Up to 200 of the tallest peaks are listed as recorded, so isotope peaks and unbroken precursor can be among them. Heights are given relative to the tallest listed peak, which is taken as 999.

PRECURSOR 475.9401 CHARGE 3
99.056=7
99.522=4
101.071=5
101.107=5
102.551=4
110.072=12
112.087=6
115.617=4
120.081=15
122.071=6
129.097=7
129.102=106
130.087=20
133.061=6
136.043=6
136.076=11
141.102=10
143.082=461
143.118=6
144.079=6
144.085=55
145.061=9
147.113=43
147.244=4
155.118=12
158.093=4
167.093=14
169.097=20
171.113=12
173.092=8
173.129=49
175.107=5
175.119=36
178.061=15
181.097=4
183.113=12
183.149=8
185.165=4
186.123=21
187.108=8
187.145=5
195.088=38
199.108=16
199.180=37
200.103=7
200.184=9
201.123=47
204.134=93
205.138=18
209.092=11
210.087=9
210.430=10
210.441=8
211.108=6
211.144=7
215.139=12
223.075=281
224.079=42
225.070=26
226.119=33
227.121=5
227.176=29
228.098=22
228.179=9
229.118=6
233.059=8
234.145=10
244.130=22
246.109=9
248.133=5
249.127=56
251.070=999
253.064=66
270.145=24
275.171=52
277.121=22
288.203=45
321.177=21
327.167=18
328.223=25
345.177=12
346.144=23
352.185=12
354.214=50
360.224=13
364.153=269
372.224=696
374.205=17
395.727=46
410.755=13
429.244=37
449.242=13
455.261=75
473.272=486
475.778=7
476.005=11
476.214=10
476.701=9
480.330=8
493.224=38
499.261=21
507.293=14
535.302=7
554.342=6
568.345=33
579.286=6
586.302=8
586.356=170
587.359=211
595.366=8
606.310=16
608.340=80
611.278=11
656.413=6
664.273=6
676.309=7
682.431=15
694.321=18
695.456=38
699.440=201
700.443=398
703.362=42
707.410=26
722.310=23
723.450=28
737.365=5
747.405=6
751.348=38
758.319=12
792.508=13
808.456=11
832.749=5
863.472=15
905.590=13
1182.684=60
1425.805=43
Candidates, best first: {"DKLRPLPLGDSSK": "high"}
Modifications: none
Calculated mass: 1424.7987 Da
Error: -0.2 ppm
Matched intensity: 9%
Backbone bonds with an ion: 8 of 12
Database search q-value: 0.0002
Protein match: 2-alkenal reductase (NCAV_1083, A0A2K5ARH5)
Location: 158-170
Organism: Candidatus Nitrosocaldus
Order taken from the database: D1-K2, R4-L6, G9-D10
Ion assignments:
147.11 → y1
234.15 → y2
321.18 → y3
493.22 → y5
606.31 → y6
703.36 → y7
352.19 → y7²⁺
535.30 → y10²⁺
1182.68 → y11
244.13 → b2
723.45 → b6
410.76 → b7²⁺
129.10 → y1-H2O
130.09 → y1-NH3
226.12 → b2-H2O
695.46 → a6
1425.81 → precursor
101.11 → imm(K)
112.09 → imm(R-NH3)
227.12 → b2-H2O isotope

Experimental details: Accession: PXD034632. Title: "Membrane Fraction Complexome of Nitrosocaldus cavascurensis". The sample originates from Candidatus Nitrosocaldus cavascurensis. The study investigates the subunit composition of the archaeal ammonia monooxygenase (AMO) complex using blue-native PAGE complexome profiling of membrane protein complexes. This dataset covers the thermophilic ammonia-oxidizing archaeon Nitrosocaldus cavascurensis, grown as a bioreactor batch culture; selected gel bands from one membrane preparation were analysed by mass spectrometry. Conditions of this sample: material: cell membrane fraction; medium: freshwater medium with 1 mM ammonium chloride and 1 mM pyruvate; setting: bioreactor batch culture at 68 °C, pH 7.0; extract: n-dodecyl-beta-D-maltoside solubilized membrane proteins, blue-native PAGE gel bands. The digestion used trypsin. Tandem mass spectra were obtained on Q Exactive HF. The peak lists were processed by MaxQuant, which moves fragments of known charge to their 1+ m/z.